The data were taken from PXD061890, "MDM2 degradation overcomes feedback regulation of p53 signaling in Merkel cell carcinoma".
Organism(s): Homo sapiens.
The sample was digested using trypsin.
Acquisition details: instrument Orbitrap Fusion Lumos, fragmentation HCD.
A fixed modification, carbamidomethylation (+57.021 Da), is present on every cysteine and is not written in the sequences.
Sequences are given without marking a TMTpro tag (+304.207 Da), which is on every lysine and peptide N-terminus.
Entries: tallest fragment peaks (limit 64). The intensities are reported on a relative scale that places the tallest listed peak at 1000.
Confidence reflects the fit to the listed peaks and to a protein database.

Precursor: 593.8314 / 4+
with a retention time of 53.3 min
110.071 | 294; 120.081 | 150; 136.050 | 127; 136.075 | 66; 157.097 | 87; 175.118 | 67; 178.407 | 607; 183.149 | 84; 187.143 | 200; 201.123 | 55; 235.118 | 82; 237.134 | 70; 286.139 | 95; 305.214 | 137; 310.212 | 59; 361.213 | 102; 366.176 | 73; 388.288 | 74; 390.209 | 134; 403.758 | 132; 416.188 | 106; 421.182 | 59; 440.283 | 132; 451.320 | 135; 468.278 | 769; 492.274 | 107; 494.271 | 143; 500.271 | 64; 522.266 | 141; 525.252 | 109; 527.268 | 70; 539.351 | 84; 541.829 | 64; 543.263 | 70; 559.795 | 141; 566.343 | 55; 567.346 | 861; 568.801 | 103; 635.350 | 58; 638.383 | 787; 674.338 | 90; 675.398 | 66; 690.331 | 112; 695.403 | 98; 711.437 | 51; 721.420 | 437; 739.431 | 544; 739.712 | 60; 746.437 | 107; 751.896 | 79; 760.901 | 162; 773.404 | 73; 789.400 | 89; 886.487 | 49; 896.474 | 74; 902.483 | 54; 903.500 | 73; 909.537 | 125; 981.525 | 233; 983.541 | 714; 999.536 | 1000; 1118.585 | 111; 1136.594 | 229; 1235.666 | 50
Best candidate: YVATLGVEVHPLVFH(ox)TNR
Certainty: 65%
Could also be: YVATLGVEVH(ox)PLVFHTNR, 5%
Measured neutral mass: 2371.296 Da
Fragment ions for the first candidate: 175.118 [y1 +R]; 390.209 [y3 +TN]; 543.263 [y4 +H(ox)]; 690.331 [y5 +F]; 789.400 [y6 +V]; 902.483 [y7 +L]; 999.536 [y8 +P]; 500.271 [y8^2]; 1136.594 [y9 +H]; 568.801 [y9^2]; 1235.666 [y10 +V]; 760.901 [y13^2 +GVE]; 468.278 [b1 +Y]; 567.346 [b2 +V]; 638.383 [b3 +A]; 739.431 [b4 +T]; 909.537 [b6 +LG]; 525.252 [y4-18]; 981.525 [y8-18]; 1118.585 [y9-18]; 559.795 [y9-18^2]; 674.338 [y11-17^2]; 751.896 [y13-18^2]; 721.420 [b4-18]; 440.283 [a1]; 539.351 [a2]; 711.437 [a4]; 157.097 [internal-GV]; 235.118 [internal-HP]; 237.134 [internal-VH]; 286.139 [internal-GVE]; 310.212 [internal-PLV]; 366.176 [internal-EVH]; 110.071 [H immonium]; 120.081 [F immonium]; 136.075 [Y immonium]; 305.214 [cleaved tag]